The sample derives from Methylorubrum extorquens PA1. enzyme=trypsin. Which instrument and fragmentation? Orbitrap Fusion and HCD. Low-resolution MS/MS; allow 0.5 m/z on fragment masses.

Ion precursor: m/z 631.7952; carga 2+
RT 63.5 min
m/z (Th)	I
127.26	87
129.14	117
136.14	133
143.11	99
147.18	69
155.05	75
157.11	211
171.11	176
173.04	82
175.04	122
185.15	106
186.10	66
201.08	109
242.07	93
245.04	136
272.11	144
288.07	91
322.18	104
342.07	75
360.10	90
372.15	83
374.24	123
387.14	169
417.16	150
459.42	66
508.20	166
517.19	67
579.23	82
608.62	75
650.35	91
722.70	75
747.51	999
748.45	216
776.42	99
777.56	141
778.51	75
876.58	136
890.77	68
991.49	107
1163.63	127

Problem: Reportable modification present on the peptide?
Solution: The answer is no.

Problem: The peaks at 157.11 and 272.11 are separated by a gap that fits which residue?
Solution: The match is aspartate (D): gap 115.00, residue mass 115.03.

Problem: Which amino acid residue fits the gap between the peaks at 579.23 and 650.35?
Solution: Gap: 71.12 | Match: alanine (A) | Residue mass: 71.04

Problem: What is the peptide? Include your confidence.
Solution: VGDDEPAAWFR
Certainty: almost certain, 99%
Lower-ranked matches: -

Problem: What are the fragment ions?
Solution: 129.14 is a2, 157.11 is b2, 175.04 is y1, 272.11 is b3, 322.18 is y2, 374.24 is y6^2+, 387.14 is b4, 508.20 is y3, 579.23 is y4, 650.35 is y5, 747.51 is y6, 748.45 is y6 isotope, 876.58 is y7, 991.49 is y8, 1163.63 is y10

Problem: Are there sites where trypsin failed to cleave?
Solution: Missed sites: 0.

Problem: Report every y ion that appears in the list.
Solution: y1, y2, y3, y4, y5, y6, y7, y8 and y10.